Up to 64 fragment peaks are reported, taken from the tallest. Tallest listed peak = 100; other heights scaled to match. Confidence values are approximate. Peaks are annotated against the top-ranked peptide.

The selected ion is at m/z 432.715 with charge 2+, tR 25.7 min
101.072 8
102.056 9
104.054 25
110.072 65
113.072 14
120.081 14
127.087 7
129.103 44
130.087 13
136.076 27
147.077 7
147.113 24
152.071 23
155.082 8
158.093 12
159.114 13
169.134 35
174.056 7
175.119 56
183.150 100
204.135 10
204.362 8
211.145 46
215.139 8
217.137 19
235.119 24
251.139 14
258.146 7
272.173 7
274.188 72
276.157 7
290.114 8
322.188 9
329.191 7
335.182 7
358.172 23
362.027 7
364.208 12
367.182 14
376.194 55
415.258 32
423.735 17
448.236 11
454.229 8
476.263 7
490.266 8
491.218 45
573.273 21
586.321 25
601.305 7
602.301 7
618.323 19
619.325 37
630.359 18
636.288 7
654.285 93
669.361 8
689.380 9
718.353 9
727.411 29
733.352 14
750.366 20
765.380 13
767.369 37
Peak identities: immonium Y = 136.076, y1-NH3 = 158.093, y1 = 175.119, a2 = 183.150, b2 = 211.145, y4 = 376.194, y5 = 491.218, y6 = 654.285, y7 = 767.369
Possible peptides:
- PLYDGGSR - 99%
PTMs: none | Chemical formula: C37H57N11O13 | Bond coverage: 5 of 7 | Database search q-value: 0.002 | Precursor neutral mass: 863.415 Da | Residues whose order the peaks leave open: G5-S7

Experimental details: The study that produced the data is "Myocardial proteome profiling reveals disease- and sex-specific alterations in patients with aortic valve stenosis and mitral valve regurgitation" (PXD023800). Sample organism: Homo sapiens. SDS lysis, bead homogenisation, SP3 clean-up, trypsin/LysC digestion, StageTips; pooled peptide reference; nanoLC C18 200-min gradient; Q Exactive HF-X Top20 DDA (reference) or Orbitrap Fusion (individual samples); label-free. Experimental condition: run type: pooled QC; method: Q Exactive HF-X, label-free data-dependent acquisition, unfractionated. Proteolysis: trypsin. Which fragmentation method? HCD.